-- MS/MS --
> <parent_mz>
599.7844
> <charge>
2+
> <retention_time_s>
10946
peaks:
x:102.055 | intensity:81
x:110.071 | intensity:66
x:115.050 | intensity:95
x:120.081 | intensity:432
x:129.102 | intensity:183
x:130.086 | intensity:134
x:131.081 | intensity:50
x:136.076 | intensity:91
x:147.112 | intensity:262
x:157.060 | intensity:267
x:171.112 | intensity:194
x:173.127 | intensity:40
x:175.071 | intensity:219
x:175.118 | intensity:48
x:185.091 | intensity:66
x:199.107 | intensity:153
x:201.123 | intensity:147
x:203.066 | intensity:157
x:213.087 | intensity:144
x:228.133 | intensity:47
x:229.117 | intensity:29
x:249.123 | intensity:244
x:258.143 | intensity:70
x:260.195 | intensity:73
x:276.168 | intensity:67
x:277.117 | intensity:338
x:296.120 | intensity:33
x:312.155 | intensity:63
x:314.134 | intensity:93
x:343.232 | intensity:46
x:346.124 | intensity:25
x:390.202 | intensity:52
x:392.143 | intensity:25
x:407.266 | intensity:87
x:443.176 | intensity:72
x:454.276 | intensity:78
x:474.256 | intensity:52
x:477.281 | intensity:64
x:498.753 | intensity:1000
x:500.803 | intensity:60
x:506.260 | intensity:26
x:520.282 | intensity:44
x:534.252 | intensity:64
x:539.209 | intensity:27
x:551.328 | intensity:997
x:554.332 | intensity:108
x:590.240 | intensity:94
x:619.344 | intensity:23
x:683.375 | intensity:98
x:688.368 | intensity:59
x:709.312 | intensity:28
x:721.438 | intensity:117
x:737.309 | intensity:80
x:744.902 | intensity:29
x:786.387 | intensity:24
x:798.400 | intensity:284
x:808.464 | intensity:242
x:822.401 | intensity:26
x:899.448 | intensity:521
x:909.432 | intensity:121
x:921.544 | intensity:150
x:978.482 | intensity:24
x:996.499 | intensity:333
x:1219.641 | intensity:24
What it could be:
  SDPTDEFFLK: 0.99
PTMs: none
Theoretical neutral mass: 1197.5554 Da
Error: -0.9 ppm
Share of listed intensity explained: 62%
Source protein: Collagen alpha-3(VI) chain (COL6A3, P12111)
Position in protein: 1685-1694
Observed mass: 1197.554 Da
Residues the ladder does not order: S1-D2
Matched peaks: 147.11 is y1 | 260.20 is y2 | 407.27 is y3 | 554.33 is y4 | 683.38 is y5 | 798.40 is y6 | 899.45 is y7 | 996.50 is y8 | 498.75 is y8^2 | 203.07 is b2 | 129.10 is y1-18 | 130.09 is y1-17 | 978.48 is y8-18 | 175.07 is a2 | 171.11 is internal PT-28 | 185.09 is internal DP-28 | 199.11 is internal PT | 213.09 is internal DP | 249.12 is internal EF-28 | 277.12 is internal EF | 314.13 is internal DPT | 346.12 is internal TDE | 392.14 is internal DEF | 443.18 is internal PTDE | 539.21 is internal DEFF | 590.24 is internal PTDEF | 737.31 is internal PTDEFF | 102.06 is imm(E) | 120.08 is imm(F)

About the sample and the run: Source species: Homo sapiens. Recorded for this sample: fraction: 02. Fragmentation used: HCD.